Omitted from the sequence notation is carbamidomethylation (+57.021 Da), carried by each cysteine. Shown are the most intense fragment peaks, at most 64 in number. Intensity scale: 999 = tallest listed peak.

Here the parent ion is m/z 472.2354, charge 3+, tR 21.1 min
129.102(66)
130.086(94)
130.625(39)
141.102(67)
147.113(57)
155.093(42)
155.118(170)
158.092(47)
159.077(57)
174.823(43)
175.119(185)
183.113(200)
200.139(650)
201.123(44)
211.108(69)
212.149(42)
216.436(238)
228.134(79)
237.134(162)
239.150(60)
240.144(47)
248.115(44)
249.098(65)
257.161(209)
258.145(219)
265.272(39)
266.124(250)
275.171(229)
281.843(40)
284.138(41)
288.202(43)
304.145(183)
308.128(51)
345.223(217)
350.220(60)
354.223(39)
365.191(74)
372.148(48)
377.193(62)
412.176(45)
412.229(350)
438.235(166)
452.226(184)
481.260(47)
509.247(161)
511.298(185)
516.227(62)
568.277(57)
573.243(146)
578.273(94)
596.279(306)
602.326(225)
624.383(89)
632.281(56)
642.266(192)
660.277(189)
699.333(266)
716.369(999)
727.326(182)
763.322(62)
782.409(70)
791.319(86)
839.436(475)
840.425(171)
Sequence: RM[Oxidation]PDGSMLVHQK, probability 0.99
Elemental formula: C58H99N19O18S2
Calculated monoisotopic mass: 1413.6857 Da
Error: -0.9 ppm
Bond coverage: 9 of 11
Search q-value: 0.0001
Measured neutral mass: 1413.684 Da
Peak labels:
129.102(66) [y1-18]
130.086(94) [y1-17]
130.625(39) [n/a]
141.102(67) [n/a]
147.113(57) [y1]
155.093(42) [n/a]
155.118(170) [n/a]
158.092(47) [n/a]
159.077(57) [n/a]
174.823(43) [n/a]
175.119(185) [n/a]
183.113(200) [n/a]
200.139(650) [n/a]
201.123(44) [n/a]
211.108(69) [n/a]
212.149(42) [n/a]
216.436(238) [n/a]
228.134(79) [n/a]
237.134(162) [n/a]
239.150(60) [n/a]
240.144(47) [b2-64]
248.115(44) [n/a]
249.098(65) [n/a]
257.161(209) [y2-18]
258.145(219) [y2-17]
265.272(39) [n/a]
266.124(250) [n/a]
275.171(229) [y2]
281.843(40) [n/a]
284.138(41) [n/a]
288.202(43) [n/a]
304.145(183) [b2]
308.128(51) [n/a]
345.223(217) [n/a]
350.220(60) [int. LVH]
354.223(39) [n/a]
365.191(74) [int. VHQ]
372.148(48) [n/a]
377.193(62) [n/a]
412.176(45) [n/a]
412.229(350) [y3]
438.235(166) [n/a]
452.226(184) [b4-64]
481.260(47) [int. MLVH]
509.247(161) [b5-64]
511.298(185) [y4]
516.227(62) [b4]
568.277(57) [n/a]
573.243(146) [b5]
578.273(94) [n/a]
596.279(306) [b6-64]
602.326(225) [n/a]
624.383(89) [y5]
632.281(56) [a6]
642.266(192) [b6-18]
660.277(189) [b6]
699.333(266) [n/a]
716.369(999) [n/a]
727.326(182) [n/a]
763.322(62) [a7]
782.409(70) [n/a]
791.319(86) [b7]
839.436(475) [n/a]
840.425(171) [n/a]

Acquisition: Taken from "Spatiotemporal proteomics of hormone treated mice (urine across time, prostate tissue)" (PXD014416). The analysed material came from Mus musculus. Conditions of this sample: material: prostate; treatment: untreated; time: 8 weeks. The protease here was trypsin. MS/MS on Q Exactive, fragmentation by HCD.